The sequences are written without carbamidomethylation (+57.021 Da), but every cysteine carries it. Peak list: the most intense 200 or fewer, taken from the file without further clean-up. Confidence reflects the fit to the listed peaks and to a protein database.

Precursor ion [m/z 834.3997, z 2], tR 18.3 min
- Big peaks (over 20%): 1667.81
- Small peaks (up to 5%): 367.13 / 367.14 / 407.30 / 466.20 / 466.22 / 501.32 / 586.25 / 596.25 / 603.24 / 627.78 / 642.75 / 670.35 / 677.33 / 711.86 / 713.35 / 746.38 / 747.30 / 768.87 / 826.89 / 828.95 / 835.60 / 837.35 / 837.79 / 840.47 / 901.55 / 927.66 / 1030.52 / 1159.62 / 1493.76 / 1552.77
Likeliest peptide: DNHVAACGGVGEAVRR [toss-up]
Neutral mass: 1666.785 Da
Peaks accounted for: 1667.81 -> parent, 1552.77 -> y15, 466.20 -> b4, 501.32 -> y4, 670.35 -> y6-NH3, 367.13 -> b3

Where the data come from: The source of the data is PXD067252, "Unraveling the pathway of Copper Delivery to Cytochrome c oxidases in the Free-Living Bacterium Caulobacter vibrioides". organism=Caulobacter vibrioides NA1000. The sample: strain: NA1000; material: whole cells. Digestion protease: trypsin. The measurements were made on timsTOF Pro.